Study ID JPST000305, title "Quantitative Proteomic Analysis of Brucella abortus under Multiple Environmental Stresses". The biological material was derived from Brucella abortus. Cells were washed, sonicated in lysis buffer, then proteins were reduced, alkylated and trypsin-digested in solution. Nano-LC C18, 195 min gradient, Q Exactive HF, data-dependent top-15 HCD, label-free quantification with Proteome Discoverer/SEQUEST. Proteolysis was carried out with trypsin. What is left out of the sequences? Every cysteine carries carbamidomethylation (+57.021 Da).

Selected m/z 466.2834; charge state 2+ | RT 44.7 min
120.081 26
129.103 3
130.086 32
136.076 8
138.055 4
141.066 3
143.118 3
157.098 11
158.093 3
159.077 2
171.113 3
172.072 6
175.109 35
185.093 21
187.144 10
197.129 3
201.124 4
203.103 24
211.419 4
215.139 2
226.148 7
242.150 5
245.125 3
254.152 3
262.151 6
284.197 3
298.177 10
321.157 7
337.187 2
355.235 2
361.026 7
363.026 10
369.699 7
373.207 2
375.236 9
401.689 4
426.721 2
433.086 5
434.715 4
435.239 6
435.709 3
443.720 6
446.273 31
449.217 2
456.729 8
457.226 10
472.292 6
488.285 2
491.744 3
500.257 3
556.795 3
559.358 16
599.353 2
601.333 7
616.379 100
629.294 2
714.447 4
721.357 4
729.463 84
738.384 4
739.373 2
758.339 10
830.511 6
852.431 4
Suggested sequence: TTLGLALSR
Confidence: confident, 99%
Mods: none | Elemental formula: C40H74N12O13 | Theoretical neutral mass: 930.5498 Da | Error: +2.6 ppm | Bonds covered: 7 of 8
Fragment matches: 262.151 y2+, 375.236 y3+, 446.273 y4+, 559.358 y5+, 616.379 y6+, 729.463 y7+, 830.511 y8+, 203.103 b2+, 373.207 b4+, 158.093 y1-NH3+, 245.125 y2-NH3+, 599.353 y6-NH3+, 185.093 b2-H2O+, 298.177 b3-H2O+, 175.109 a2+, 143.118 internal LG-CO, 171.113 internal LG, 187.144 internal TL-CO, 197.129 internal TL-H2O, 201.124 internal LS, 215.139 internal TL, 242.150 internal GLA, 284.197 internal LGL, 355.235 internal LGLA